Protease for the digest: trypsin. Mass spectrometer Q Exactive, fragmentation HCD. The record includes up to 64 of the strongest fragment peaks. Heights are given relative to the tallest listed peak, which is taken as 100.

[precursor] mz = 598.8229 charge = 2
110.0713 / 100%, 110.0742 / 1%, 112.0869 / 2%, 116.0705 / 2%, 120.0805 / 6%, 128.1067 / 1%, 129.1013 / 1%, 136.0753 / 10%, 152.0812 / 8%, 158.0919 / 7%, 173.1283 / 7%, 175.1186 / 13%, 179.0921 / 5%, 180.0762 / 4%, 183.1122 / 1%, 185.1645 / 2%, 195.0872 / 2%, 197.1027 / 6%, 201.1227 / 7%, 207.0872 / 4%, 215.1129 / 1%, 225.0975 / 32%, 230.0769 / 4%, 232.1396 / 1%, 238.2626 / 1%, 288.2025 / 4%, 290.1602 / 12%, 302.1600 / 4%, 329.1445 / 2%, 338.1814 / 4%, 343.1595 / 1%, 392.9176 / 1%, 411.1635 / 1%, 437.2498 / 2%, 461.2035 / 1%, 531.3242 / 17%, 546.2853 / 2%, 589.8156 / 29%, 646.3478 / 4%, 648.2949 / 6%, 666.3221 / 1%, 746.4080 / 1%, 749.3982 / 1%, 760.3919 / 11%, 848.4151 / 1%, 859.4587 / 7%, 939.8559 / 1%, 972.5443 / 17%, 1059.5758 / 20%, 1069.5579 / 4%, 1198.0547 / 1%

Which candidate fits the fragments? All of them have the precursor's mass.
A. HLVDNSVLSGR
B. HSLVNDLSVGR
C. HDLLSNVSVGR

Candidate B.

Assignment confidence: 99%
Fragment matches: 110.0713: imm(H), 225.0975: b2, 589.8156: parent-18^2, 1059.5758: y10, 531.3242: y5, 972.5443: y9, 175.1186: y1, 760.3919: y7, 859.4587: y8, 201.1227: internal-SL, 173.1283: internal-SL-28, 158.0919: y1-17, 197.1027: a2, 230.0769: internal-ND, 338.1814: b3, 646.3478: y6, 207.0872: b2-18, 437.2498: b4, 329.1445: internal-VND, 112.0869: imm(R-17), 183.1122: internal-SL-18, 232.1396: y2, 215.1129: y2-17, 666.3221: b6, 343.1595: internal-NDL